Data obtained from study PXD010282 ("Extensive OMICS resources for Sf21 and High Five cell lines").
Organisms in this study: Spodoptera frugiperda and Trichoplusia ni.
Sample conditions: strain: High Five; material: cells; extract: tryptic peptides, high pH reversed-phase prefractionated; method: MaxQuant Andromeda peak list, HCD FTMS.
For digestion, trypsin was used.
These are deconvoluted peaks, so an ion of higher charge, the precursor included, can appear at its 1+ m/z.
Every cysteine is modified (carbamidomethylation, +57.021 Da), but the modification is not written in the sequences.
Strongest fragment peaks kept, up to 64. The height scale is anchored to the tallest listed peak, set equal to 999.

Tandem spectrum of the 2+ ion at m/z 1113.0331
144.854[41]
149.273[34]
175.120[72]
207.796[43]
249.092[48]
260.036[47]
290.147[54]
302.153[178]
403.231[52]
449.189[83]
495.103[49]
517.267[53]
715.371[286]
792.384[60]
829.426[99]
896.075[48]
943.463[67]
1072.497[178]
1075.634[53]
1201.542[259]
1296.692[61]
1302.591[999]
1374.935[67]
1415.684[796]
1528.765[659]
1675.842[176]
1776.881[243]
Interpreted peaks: 175.120 (y1), 249.092 (int. M(+15.99)T), 290.147 (y2), 302.153 (b3), 403.231 (y3), 449.189 (b4), 517.267 (y4), 715.371 (y6), 792.384 (b7-H2O), 829.426 (y7), 943.463 (y8), 1072.497 (y9), 1201.542 (y10), 1302.591 (y11), 1415.684 (y12), 1528.765 (y13), 1675.842 (y14), 1776.881 (y15)
Top hit: MGLM(+15.99)TFLLTEENNPTNLDR, very high, 98%
Calculated monoisotopic mass: 2224.0504 Da; Precursor error: +0.6 ppm; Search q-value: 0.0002; Measured neutral mass: 2224.052 Da; Order not fixed by the main ion series: M1-L3, P14-T15